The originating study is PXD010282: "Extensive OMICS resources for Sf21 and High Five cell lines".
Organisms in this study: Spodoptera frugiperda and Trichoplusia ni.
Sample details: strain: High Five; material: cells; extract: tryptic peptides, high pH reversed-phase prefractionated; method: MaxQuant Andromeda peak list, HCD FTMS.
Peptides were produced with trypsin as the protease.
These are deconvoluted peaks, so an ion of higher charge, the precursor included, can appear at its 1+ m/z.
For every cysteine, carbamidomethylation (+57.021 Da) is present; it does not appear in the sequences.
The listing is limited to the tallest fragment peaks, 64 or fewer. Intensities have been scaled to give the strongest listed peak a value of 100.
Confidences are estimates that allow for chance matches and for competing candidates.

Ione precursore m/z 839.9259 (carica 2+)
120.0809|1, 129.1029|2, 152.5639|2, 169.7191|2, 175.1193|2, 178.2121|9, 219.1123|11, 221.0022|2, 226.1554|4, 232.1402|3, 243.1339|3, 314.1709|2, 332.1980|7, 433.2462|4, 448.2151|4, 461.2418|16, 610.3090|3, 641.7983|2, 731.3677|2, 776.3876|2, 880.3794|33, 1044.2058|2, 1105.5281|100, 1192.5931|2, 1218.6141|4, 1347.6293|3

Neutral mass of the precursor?
1677.837 Da; that is (m/z − 1.00728) times 2.

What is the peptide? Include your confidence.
{"FALEIPKPGYDSEGR": 0.99}

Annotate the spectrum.
120.0809 imm F, 175.1193 y1, 219.1123 b2, 226.1554 PK internal, 232.1402 y2, 243.1339 LE internal, 314.1709 ALE internal, 332.1980 b3, 433.2462 a4, 448.2151 y4, 461.2418 b4, 880.3794 y8, 1105.5281 y10, 1218.6141 y11

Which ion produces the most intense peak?
The identity of the m/z 1105.5281 peak is y10: the last 10 residues (PKPGYDSEGR), charge 1+.

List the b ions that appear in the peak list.
b2, b3 and b4.